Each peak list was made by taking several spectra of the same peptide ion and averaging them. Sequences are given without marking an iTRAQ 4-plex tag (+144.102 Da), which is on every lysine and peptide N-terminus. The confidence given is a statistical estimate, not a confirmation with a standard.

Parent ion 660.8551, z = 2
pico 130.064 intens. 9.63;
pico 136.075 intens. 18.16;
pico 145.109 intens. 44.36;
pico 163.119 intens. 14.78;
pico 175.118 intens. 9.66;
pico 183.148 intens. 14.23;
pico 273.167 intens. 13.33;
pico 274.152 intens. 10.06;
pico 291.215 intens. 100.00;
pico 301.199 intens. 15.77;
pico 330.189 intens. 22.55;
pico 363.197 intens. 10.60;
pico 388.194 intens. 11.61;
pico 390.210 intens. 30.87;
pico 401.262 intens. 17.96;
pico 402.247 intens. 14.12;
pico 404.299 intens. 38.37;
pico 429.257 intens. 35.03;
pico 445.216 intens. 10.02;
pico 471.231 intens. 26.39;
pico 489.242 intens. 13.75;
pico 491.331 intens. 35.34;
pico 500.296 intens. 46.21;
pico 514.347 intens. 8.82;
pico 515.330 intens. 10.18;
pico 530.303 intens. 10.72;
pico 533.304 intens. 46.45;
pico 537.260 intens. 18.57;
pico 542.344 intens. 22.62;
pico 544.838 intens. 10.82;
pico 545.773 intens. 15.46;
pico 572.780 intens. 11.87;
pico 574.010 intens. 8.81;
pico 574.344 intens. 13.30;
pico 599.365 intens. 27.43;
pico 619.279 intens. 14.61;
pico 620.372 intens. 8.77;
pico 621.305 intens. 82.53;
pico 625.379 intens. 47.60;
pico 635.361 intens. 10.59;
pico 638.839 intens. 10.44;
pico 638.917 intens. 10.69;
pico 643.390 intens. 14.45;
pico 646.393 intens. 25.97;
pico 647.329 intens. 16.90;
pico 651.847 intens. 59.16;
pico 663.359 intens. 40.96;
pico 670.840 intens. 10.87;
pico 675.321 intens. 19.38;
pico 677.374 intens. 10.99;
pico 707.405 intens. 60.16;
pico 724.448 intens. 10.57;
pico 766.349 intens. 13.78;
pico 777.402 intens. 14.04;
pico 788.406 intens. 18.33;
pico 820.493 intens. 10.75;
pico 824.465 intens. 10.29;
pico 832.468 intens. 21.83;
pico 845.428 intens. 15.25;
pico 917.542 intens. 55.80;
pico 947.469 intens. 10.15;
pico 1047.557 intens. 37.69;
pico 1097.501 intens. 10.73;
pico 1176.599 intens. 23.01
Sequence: EGGTWLGISTR (99%)
Mods: only the fixed ones
Monoisotopic mass: 1319.6955 Da
Cleavages seen: 8 of 10
Stretches of unproven order: S9-T10
Explained peaks: 175.118 y1, 363.197 y3, 533.304 y5, 646.393 y6, 832.468 y7, 1047.557 y10, 274.152 b1, 388.194 b3, 489.242 b4, 675.321 b5, 788.406 b6, 845.428 b7, 471.231 b4-H2O, 647.329 a5, 651.847 precursor-H2O²⁺, 145.109 intact tag

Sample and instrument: Material from Plasmodium falciparum was analysed. Fragmented using HCD.